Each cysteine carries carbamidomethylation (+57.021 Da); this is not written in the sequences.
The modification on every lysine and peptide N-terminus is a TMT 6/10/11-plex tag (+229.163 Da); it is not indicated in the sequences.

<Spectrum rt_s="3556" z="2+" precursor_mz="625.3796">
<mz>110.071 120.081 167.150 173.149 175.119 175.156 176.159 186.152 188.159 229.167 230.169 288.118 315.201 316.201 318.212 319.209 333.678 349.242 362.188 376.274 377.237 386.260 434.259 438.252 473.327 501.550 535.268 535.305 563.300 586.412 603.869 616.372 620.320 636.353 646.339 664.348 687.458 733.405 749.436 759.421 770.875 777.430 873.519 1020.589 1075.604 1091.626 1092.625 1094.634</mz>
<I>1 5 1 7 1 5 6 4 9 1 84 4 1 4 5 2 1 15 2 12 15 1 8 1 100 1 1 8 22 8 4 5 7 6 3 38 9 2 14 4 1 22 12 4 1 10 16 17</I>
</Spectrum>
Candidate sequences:
- FGETLPK (0.99)
Mods: only the fixed ones
Error: -3.0 ppm
Explained intensity: 77%
Cleavages seen: 6 of 6
Organism: Mus musculus
Measured neutral mass: 1248.745 Da
Residues the ladder does not order: none
Labelled peaks:
* 376.274 = y1
* 473.327 = y2
* 586.412 = y3
* 687.458 = y4
* 873.519 = y6
* 377.237 = b1
* 434.259 = b2
* 563.300 = b3
* 664.348 = b4
* 777.430 = b5
* 646.339 = b4-H2O
* 759.421 = b5-H2O
* 349.242 = a1
* 535.305 = a3
* 636.353 = a4
* 749.436 = a5
* 616.372 = precursor-H2O++
* 288.118 = int. GET
* 120.081 = imm. F
* 230.169 = cleaved tag

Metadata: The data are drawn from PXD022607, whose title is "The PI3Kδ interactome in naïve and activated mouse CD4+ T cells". Source organism: Mus musculus. Conditions of this sample: material: CD4+ T cell blasts; extract: streptavidin affinity purification; mixed: p110δ-AviTag vs control pull-down, unstimulated vs TCR-stimulated. The protease used was trypsin. Run on Q Exactive Plus, fragmented with HCD.